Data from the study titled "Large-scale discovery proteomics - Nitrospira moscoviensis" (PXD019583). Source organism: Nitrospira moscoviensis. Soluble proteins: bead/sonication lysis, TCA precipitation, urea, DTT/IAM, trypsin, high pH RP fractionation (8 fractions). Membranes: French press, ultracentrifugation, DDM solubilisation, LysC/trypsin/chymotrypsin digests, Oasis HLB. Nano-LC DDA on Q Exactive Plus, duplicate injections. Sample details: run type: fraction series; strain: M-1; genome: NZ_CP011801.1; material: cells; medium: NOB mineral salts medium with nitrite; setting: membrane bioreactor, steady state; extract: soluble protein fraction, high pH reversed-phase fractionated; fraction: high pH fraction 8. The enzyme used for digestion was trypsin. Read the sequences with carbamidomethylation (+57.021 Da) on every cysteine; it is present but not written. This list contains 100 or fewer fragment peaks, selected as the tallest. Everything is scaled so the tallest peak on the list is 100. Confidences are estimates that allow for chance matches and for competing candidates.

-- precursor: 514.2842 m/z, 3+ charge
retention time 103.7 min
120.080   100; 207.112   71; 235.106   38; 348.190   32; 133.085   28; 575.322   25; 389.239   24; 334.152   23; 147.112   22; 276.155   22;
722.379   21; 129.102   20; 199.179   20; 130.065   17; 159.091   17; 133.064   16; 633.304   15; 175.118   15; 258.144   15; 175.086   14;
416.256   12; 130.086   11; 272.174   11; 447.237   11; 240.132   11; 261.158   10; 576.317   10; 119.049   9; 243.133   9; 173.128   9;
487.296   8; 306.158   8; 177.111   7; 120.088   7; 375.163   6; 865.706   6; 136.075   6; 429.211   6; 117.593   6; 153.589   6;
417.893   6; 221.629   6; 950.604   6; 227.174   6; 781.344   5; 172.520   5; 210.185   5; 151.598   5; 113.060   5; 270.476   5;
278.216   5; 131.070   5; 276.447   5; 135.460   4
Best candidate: SFLISSALFWLEK (very high, 99%)
Modifications: none; Formula: C76H113N15O19; Intensity explained: 64%; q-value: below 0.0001; Protein match: 1,4-alpha-glucan branching enzyme GlgB (glgB, A0A0K2GH17); Location: 301-313; Species: Nitrospira moscoviensis; Order taken from the database: S1-F2, I4-L8
Interpreted peaks:
- 147.112: y1
- 276.155: y2
- 389.239: y3
- 575.322: y4
- 722.379: y5
- 235.106: b2
- 348.190: b3
- 129.102: y1-H2O
- 130.086: y1-NH3
- 258.144: y2-H2O
- 207.112: a2
- 199.179: internal-LI-CO
- 227.174: internal-LI
- 243.133: internal-LE
- 261.158: internal-FL
- 306.158: internal-FW-CO
- 334.152: internal-FW
- 429.211: internal-WLE
- 447.237: internal-LFW
- 120.080: Imm-F
- 159.091: Imm-W